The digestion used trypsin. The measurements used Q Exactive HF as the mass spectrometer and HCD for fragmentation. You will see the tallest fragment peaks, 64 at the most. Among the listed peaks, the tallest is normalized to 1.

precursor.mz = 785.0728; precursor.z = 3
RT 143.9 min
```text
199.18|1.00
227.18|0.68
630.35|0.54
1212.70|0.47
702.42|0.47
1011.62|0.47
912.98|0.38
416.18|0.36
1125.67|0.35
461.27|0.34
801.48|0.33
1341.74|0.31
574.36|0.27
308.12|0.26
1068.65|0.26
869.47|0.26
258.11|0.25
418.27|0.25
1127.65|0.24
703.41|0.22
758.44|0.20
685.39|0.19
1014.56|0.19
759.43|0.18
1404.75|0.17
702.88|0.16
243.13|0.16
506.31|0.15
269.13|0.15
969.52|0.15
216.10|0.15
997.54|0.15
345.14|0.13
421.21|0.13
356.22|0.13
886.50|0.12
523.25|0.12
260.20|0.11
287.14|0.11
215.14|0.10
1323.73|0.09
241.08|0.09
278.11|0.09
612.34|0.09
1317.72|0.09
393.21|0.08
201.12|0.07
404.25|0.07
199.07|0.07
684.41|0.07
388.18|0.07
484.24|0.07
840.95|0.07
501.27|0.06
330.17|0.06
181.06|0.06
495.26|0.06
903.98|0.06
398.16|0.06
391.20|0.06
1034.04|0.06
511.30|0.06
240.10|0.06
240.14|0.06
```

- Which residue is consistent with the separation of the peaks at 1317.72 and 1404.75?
  Difference 87.03, in line with serine (S) (residue mass 87.03).

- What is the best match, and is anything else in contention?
  ASQEISGYLSW[Trp->Kynurenin]LQQKPDGTIK
Assignment confidence: high

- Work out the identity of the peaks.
  201.12,y4-NH3 2+
260.20,y2
269.13,b3-H2O
287.14,b3
308.12,internal SGY
330.17,internal EIS
345.14,internal SQE
388.18,a4
391.20,internal LSW[Trp->Kynurenin]
416.18,b4
418.27,y4
421.21,internal ISGY
484.24,internal PDGTI
612.34,y6-H2O
630.35,y6
702.88,y12 2+
758.44,y7
759.43,y13 2+
840.95,y14 2+
869.47,y15 2+
886.50,y8
903.98,y16-H2O 2+
912.98,y16 2+
969.52,y17 2+
997.54,y9-NH3
1014.56,y9
1034.04,y18 2+
1127.65,y10
1317.72,y11
1404.75,y12

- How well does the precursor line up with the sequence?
  Against the calculated m/z of 785.0727, the error is +0.2 ppm.